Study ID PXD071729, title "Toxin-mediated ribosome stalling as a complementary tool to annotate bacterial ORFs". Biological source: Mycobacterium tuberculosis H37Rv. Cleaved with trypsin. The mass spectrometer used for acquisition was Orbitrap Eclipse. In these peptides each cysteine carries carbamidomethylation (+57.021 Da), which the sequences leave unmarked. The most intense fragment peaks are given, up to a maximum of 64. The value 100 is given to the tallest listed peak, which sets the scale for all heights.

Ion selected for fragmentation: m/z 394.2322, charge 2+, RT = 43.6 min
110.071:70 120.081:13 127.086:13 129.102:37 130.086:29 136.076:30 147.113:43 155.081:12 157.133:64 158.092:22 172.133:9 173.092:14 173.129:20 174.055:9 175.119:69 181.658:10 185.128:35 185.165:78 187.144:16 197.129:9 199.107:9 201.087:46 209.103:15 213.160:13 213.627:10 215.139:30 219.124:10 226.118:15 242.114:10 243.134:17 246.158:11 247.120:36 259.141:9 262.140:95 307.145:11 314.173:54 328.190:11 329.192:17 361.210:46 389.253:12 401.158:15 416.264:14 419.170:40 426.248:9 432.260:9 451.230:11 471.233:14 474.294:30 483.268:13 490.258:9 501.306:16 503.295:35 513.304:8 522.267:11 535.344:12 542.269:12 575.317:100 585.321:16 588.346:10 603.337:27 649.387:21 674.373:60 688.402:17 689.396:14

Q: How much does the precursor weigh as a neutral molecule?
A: 786.450 Da, which is the difference m/z − 1.00728 multiplied by 2.

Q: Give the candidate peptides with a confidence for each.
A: LAELVDK (almost certain)

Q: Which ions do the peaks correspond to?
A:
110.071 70 n/a
120.081 13 n/a
127.086 13 n/a
129.102 37 y1-18
130.086 29 y1-17
136.076 30 n/a
147.113 43 y1
155.081 12 n/a
157.133 64 a2
158.092 22 n/a
172.133 9 n/a
173.092 14 n/a
173.129 20 n/a
174.055 9 n/a
175.119 69 n/a
181.658 10 n/a
185.128 35 b2
185.165 78 n/a
187.144 16 n/a
197.129 9 n/a
199.107 9 n/a
201.087 46 n/a
209.103 15 n/a
213.160 13 n/a
213.627 10 n/a
215.139 30 n/a
219.124 10 n/a
226.118 15 n/a
242.114 10 n/a
243.134 17 n/a
246.158 11 n/a
247.120 36 n/a
259.141 9 n/a
262.140 95 y2
307.145 11 n/a
314.173 54 b3
328.190 11 int(LVD)
329.192 17 n/a
361.210 46 y3
389.253 12 n/a
401.158 15 n/a
416.264 14 n/a
419.170 40 n/a
426.248 9 n/a
432.260 9 n/a
451.230 11 n/a
471.233 14 n/a
474.294 30 y4
483.268 13 n/a
490.258 9 n/a
501.306 16 n/a
503.295 35 n/a
513.304 8 n/a
522.267 11 n/a
535.344 12 n/a
542.269 12 n/a
575.317 100 n/a
585.321 16 y5-18
588.346 10 n/a
603.337 27 y5
649.387 21 n/a
674.373 60 y6
688.402 17 n/a
689.396 14 n/a

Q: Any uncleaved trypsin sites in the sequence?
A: No.

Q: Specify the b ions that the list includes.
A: b2 and b3.

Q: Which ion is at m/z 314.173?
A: m/z 314.173 represents b3, namely the first 3 residues (LAE), charge 1+.